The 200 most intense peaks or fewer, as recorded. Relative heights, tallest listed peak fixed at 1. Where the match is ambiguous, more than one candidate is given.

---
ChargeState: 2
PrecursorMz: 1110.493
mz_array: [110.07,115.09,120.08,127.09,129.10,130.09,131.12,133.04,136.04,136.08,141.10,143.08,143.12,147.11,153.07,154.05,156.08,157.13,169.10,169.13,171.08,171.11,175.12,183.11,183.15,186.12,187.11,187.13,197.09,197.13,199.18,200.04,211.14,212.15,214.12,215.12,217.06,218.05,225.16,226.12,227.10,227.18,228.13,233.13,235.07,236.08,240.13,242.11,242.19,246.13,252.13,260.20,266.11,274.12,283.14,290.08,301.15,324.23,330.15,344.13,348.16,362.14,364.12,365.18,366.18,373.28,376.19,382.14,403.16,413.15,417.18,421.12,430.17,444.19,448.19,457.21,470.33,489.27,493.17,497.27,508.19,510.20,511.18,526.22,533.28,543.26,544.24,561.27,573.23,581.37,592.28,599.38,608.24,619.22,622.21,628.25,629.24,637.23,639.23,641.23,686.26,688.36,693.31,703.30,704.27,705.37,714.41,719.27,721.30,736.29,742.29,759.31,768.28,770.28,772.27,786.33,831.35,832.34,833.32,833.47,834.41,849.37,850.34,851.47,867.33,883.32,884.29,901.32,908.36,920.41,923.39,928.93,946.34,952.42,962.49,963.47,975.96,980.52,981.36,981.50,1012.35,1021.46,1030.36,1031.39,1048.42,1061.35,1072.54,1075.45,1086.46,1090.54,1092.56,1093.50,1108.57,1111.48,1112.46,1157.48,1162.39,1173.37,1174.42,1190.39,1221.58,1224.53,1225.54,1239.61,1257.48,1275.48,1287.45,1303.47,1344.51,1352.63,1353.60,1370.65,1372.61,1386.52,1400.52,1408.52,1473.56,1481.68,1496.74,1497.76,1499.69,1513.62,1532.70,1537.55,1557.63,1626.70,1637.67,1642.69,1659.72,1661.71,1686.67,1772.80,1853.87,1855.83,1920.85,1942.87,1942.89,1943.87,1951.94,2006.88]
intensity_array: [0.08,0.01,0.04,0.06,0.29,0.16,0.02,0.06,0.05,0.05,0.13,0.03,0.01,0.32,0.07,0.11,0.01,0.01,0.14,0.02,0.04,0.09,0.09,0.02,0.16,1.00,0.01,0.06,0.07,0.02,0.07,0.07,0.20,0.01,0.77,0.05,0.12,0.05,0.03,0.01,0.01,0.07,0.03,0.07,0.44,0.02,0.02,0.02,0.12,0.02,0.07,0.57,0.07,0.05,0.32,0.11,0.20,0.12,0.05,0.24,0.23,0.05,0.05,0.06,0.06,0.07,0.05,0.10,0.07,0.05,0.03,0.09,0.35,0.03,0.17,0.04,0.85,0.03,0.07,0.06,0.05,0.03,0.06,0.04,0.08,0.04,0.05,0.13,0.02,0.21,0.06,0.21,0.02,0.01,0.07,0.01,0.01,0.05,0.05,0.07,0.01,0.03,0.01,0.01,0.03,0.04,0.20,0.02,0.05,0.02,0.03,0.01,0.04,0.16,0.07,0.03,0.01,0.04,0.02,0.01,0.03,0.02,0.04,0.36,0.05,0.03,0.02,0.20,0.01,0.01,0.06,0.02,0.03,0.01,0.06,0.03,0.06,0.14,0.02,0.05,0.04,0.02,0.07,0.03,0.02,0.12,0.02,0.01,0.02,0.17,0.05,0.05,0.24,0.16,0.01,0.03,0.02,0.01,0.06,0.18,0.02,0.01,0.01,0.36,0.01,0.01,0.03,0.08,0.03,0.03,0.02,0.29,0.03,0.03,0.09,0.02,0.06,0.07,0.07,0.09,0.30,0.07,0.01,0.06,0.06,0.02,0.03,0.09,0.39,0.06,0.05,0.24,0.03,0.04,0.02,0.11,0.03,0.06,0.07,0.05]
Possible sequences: {"NVSM[+15.9949]LC[+57.0215]EMMQEHDEPILK": "99%"}
Chemical formula: C91H150N24O32S4
Calculated mass: 2218.9731 Da
Intensity explained: 66%
Cleavages seen: 15 of 17
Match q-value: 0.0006
Peak identities: 186.12 [a2] | 470.33 [y4] | 214.12 [b2] | 260.20 [y2] | 235.07 [internal-SM[+15.9949]] | 1659.72 [y13] | 851.47 [y7] | 1239.61 [y10] | 430.17 [b4-H2O] | 283.14 [b3-H2O] | 147.11 [y1] | 1499.69 [y12] | 1370.65 [y11] | 129.10 [y1-H2O] | 1772.80 [y14] | 1108.57 [y9] | 348.16 [internal-SM[+15.9949]L] | 581.37 [y5-H2O] | 599.38 [y5] | 301.15 [b3] | 211.14 [internal-PI] | 714.41 [y6] | 448.19 [b4] | 183.15 [internal-PI-CO] | 130.09 [y1-NH3] | 169.10 [internal-VS-H2O] | 561.27 [b5] | 324.23 [internal-PIL] | 217.06 [internal-SM[+15.9949]-H2O] | 242.19 [y2-H2O] | 1942.87 [y16-CH4SO] | 290.08 [internal-C[+57.0215]E] | 382.14 [internal-EHD] | 1642.69 [y13-NH3] | 533.28 [a5] | 110.07 [Imm-H] | 197.09 [b2-NH3] | 403.16 [internal-LC[+57.0215]E] | 227.18 [internal-IL] | 1481.68 [y12-H2O] | 199.18 [internal-IL-CO] | 373.28 [y3] | 962.49 [y8-H2O] | 497.27 [b5-CH4SO] | 187.13 [a2 M+1] | 133.04 [Imm-C(cam)] | 511.18 [internal-EHDE] | 1943.87 [y16-CH4SO M+1] | 2006.88 [y16] | 274.12 [internal-LC[+57.0215]] | 721.30 [b6] | 544.24 [b5-NH3] | 867.33 [b14-NH3++] | 1686.67 [b14-CH4SO] | 215.12 [b2 M+1] | 330.15 [internal-SM[+15.9949]L-H2O] | 364.12 [internal-EHD-H2O] | 508.19 [internal-SM[+15.9949]LC[+57.0215]] | 850.34 [b7] | 543.26 [b5-H2O] | 832.34 [b7-H2O] | 704.27 [b6-NH3] | 510.20 [internal-QEHD] | 1352.63 [y11-H2O] | 833.32 [b7-NH3] | 236.08 [internal-SM[+15.9949] M+1] | 246.13 [internal-LC[+57.0215]-CO] | 703.30 [b6-H2O] | 187.11 [internal-VS] | 227.10 [internal-EP] | 212.15 [internal-PI M+1]

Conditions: The study's record names Spodoptera frugiperda and Trichoplusia ni. Recorded for this sample: strain: Sf21; material: cells; extract: tryptic peptides, high pH reversed-phase prefractionated; method: MaxQuant Andromeda peak list, HCD FTMS. The proteins were cleaved with trypsin. Fragments with a clear isotope pattern were recalculated as singly charged ions.